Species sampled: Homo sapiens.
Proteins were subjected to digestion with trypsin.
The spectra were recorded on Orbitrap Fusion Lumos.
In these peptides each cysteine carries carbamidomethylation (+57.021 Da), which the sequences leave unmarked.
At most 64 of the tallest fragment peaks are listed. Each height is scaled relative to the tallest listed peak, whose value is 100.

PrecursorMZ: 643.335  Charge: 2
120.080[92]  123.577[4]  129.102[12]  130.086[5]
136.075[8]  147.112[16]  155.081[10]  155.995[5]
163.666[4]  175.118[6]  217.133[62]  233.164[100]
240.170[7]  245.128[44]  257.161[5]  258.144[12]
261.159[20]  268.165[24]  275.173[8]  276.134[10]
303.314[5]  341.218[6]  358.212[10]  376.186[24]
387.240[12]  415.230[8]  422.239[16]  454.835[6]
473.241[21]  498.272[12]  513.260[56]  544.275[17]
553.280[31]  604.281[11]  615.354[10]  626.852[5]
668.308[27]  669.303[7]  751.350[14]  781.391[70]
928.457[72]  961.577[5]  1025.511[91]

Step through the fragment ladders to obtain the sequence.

Since the precursor at m/z 643.335 has charge 2+, its neutral mass is 1284.655 Da.

Stepping through the y ions from the C-terminus, beginning from water plus a proton (19.018):
y1 147.112: +128.094 = K
y2 275.173: +128.061 = Q
y3 422.239: +147.066 = F
y4 553.280: +131.041 = M
y5 668.308: +115.028 = D
y6 781.391: +113.083 = L/I
y7 928.457: +147.066 = F
y8 1025.511: +97.054 = P
Last y ion to whole peptide (MH+): 260.15 = a gap, perhaps F + L/I

b series, reading in from the N-terminus, initial value a proton (1.007):
b2 261.159: +260.152 = a gap, perhaps F + L/I
b3 358.212: +97.053 = P

Sequence with mass gaps: [260.152]PFLDMFQK. L = Leu or Ile.

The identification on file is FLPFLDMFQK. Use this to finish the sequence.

FL accounts for the 260.152 gap (calc. 260.152).
The whole peptide comes to 1284.658 Da, against 1284.655 measured.

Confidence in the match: 0.99
Assignments: [(147.112, "y1+ +K"), (275.173, "y2+ +Q"), (422.239, "y3+ +F"), (553.280, "y4+ +M"), (668.308, "y5+ +D"), (781.391, "y6+ +L"), (928.457, "y7+ +F"), (1025.511, "y8+ +P"), (513.260, "y8++"), (261.159, "b2+ +FL"), (358.212, "b3+ +P"), (129.102, "y1-H2O+"), (130.086, "y1-NH3+"), (257.161, "y2-H2O+"), (258.144, "y2-NH3+"), (233.164, "a2+"), (217.133, "int PF-CO"), (245.128, "int PF"), (276.134, "int FQ"), (376.186, "int FLD"), (473.241, "int PFLD"), (604.281, "int PFLDM"), (751.350, "int PFLDMF"), (120.080, "Imm-F")]